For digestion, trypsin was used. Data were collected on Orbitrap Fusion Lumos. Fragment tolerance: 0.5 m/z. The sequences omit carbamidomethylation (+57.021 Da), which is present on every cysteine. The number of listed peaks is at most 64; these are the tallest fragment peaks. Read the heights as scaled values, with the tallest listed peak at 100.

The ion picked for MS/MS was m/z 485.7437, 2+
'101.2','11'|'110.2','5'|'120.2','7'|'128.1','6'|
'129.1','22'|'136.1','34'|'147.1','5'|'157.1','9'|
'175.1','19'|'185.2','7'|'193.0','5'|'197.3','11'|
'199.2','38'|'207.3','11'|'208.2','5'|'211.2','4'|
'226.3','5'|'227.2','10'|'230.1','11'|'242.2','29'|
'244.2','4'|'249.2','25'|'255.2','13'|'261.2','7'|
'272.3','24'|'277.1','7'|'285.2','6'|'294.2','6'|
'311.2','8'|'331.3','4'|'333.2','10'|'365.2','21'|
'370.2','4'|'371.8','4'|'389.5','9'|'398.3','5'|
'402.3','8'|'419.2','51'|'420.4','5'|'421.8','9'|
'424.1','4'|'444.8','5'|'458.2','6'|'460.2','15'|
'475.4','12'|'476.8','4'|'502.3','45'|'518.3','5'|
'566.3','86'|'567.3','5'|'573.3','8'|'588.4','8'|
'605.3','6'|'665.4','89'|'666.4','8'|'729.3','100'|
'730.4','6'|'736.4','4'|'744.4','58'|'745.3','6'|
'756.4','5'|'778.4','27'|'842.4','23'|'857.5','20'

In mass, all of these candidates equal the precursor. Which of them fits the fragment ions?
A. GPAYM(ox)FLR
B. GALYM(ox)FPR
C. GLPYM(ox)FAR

B
The b and y ion matches total 4 for A, 10 for B and 1 for C.

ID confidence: 99%
Matched peaks: 729.3 y5; 566.3 y4; 419.2 y3; 136.1 imm(Y); 242.2 b3; 778.4 b7-18; 272.3 y2; 842.4 y6; 129.1 b2; 365.2 y5^2; 175.1 y1; 255.2 y2-17; 101.2 a2; 157.1 y1-18; 421.8 y6^2; 402.3 y3-17; 120.2 imm(F); 730.4 y5 M+1; 567.3 y4 M+1; 420.4 y3 M+1; 476.8 prec-18^2